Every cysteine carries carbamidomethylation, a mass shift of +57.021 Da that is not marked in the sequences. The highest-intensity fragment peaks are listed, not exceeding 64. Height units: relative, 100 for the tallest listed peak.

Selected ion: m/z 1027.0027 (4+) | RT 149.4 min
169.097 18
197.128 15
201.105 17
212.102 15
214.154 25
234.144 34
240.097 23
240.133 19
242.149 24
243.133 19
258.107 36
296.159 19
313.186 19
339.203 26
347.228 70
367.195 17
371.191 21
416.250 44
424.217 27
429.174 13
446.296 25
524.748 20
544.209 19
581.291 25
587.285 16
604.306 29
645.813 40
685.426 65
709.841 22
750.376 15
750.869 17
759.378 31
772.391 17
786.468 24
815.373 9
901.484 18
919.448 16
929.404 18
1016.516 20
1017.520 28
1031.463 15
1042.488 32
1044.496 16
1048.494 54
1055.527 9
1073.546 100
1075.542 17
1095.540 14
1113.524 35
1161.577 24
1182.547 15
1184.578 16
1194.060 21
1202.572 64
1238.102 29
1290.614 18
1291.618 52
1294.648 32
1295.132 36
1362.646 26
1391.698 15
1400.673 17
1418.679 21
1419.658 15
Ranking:
1. QIAAGYSVEELEQVLAPMAEDGKEALASMGDDTPAAVLSK	99%
Modifications: none
Elemental formula: C176H286N44O64S2
Error: -2.5 ppm
Intensity explained: 67%
Bond coverage: 20 of 39
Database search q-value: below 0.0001
Neutral mass: 4103.982 Da
Explained peaks: 234.14 [y2] | 347.23 [y3] | 446.30 [y4] | 685.43 [y7] | 786.47 [y8] | 901.48 [y9] | 1016.52 [y10] | 1073.55 [y11] | 1291.62 [y13] | 1362.65 [y14] | 1202.57 [y24 2+] | 1238.10 [y25 2+] | 242.15 [b2] | 313.19 [b3] | 604.31 [b6] | 919.45 [b9] | 1048.49 [b10] | 1161.58 [b11] | 1290.61 [b12] | 1418.68 [b13] | 1055.53 [y11-H2O] | 1044.50 [y21-NH3 2+] | 1194.06 [y24-NH3 2+] | 296.16 [b3-NH3] | 367.20 [b4-NH3] | 424.22 [b5-NH3] | 587.29 [b6-NH3] | 772.39 [b8-H2O] | 1031.46 [b10-NH3] | 1400.67 [b13-H2O] | 214.15 [a2] | 169.10 [internal-AP] | 240.10 [internal-EQ-H2O] | 240.13 [internal-PAA] | 243.13 [internal-EL] | 258.11 [internal-EQ] | 339.20 [internal-PAAV] | 371.19 [internal-LEQ] | 544.21 [internal-PMAED]

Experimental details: Species listed for the study: Alteromonas macleodii and Ruegeria pomeroyi DSS-3. Recorded for this sample: strain: DSS-3; material: cells; medium: glucose + acetate. Enzyme: trypsin. Mass spectrometer used: Orbitrap Fusion.